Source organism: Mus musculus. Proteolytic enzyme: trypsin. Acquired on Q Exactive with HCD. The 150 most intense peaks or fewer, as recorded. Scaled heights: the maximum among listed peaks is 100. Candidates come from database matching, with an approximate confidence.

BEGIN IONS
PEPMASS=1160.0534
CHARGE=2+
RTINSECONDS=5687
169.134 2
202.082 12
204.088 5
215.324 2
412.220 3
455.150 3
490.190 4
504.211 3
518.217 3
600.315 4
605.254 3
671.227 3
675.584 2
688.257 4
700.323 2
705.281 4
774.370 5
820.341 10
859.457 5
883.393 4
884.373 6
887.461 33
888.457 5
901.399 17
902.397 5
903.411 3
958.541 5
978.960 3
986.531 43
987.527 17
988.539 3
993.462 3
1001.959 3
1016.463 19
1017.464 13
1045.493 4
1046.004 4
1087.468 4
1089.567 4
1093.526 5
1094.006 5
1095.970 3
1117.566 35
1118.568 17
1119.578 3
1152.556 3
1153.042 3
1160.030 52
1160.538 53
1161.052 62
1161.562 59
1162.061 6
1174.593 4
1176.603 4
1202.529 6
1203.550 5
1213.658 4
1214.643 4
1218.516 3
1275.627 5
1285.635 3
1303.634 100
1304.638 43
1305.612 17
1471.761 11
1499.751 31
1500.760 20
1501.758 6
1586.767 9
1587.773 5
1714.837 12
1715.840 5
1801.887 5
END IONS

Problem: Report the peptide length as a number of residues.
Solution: Residue count: 22.

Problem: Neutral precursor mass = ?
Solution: Multiplying (m/z − 1.00728) by 2 gives a neutral mass of 2318.092 Da.

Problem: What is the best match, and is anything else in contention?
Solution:
  TLNDRSSIVMGEPVSQSSNSNP | very strong, 99%

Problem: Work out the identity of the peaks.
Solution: 1303.634 (b12); 986.531 (b9); 1304.638 (b12 M+1); 1117.566 (b10); 887.461 (b8); 1499.751 (b14); 1500.760 (b14 M+1); 1016.463 (y10); 1118.568 (b10 M+1); 987.527 (b9 M+1); 901.399 (y9-H2O); 1017.464 (y10 M+1); 1714.837 (b16); 202.082 (internal SN); 1471.761 (a14); 820.341 (y8); 1586.767 (b15); 1202.529 (y12); 1501.758 (b14 M+2); 774.370 (b7); 1587.773 (b15 M+1); 859.457 (a8); 1801.887 (b17); 888.457 (b8 M+1); 1094.006 (b21-NH3++); 1715.840 (b16 M+1); 1275.627 (a12); 902.397 (y9-H2O M+1); 1093.526 (b21-H2O++); 600.315 (b5); 1046.004 (b20++ M+1); 1045.493 (b20++); 1089.567 (a10); 1174.593 (b11); 993.462 (b19-NH3++); 1001.959 (b19++); 412.220 (internal PVSQ); 1285.635 (b12-H2O); 1119.578 (b10 M+2); 518.217 (y5); 605.254 (y6)

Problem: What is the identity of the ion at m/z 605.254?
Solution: m/z 605.254 is y6: the last 6 residues (SSNSNP), charge 1+.